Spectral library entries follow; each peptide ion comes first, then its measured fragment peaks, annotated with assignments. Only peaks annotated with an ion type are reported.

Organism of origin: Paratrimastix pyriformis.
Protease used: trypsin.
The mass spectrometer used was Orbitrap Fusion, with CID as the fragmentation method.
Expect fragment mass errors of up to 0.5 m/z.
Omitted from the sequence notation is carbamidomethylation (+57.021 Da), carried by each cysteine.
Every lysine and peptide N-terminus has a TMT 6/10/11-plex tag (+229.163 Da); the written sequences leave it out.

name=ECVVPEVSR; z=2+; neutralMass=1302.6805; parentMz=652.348
         mz Abundance %         ion
===================================
     245.22           4      y2-NH3
     331.26          11          a1
     343.26           2      y3-H2O
     344.20           3      y3-NH3
     359.26          19          b1
     361.29          36          y3
     490.17           2          y4
     491.23           4          a2
     519.30          16          b2
     570.24          13      y5-NH3
     587.33          37          y5
     588.52           2      y5 13C
     590.32          10          a3
     618.28          36          b3
     619.34           2      b3 13C
     643.33          47 precursor-H2O²⁺
     686.27          17          y6
     689.38           7          a4
     717.41         100          b4
     718.51           4      b4 13C
     785.48          11          y7
     915.49           4          a6
     943.54          57          b6
     945.62          41          y8
    1042.63          12          b7
    1111.75           4      b8-H2O
    1129.67          13          b8
How sure: 99%

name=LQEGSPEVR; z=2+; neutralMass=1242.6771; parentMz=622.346
         mz Abundance %         ion
===================================
     257.26           5      y2-NH3
     274.26          59          y2
     315.33           5          a1
     343.30          11          b1
     471.38           9          b2
     483.36           6      y4-NH3
     500.35           4          y4
     572.39           4          a3
     587.32           2          y5
     600.34          22          b3
     601.30           4      b3 13C
     613.47          21 precursor-H2O²⁺
     644.33          19          y6
     657.36           4          b4
     716.45           3          a5
     726.35           4      b5-H2O
     744.42          27          b5
     773.49           7          y7
     901.55          18          y8
     942.57           6          a7
     970.60         100          b7
    1069.57          14          b8
    1070.50           2      b8 13C
How sure: 99%

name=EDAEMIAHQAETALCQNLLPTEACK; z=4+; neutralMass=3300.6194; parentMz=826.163
         mz Abundance %         ion
===================================
     467.75          33        y6²⁺
     524.22           8        y7²⁺
     536.33          12          y2
     607.34          14          y3
     608.31           5      y3 13C
     778.61           7       b12²⁺
     870.52          20       b14²⁺
     934.51         100          y6
     935.50          59      y6 13C
     950.68           7       b15²⁺
    1047.62          13          y7
    1048.58           7      y7 13C
    1185.00          66       b19²⁺
How sure: 99%

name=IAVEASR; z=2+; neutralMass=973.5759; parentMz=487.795
         mz Abundance %         ion
===================================
     158.05           9      y1-NH3
     175.14          21          y1
     315.30          25          a1
     333.18          67          y3
     343.32          25          b1
     414.38          20          b2
     462.08          12          y4
     478.78          73 precursor-H2O²⁺
     513.34          21          b3
     544.18           6      y5-NH3
     561.22           9          y5
     632.31          58          y6
     642.44         100          b4
     713.41          41          b5
     782.38           5      b6-H2O
     800.44          33          b6
How sure: 99%

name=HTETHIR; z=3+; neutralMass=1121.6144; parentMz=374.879
         mz Abundance %         ion
===================================
     175.24           3          y1
     263.78          13        y4²⁺
     288.33           6          y2
     349.78           2        b4²⁺
     367.22           9          b1
     368.26           2      b1 13C
     369.05         100 precursor-H2O³⁺
     425.28           5          y3
     526.27          17          y4
     527.31           2      y4 13C
     597.29           8          b3
     598.10           1      b3 13C
How sure: 99%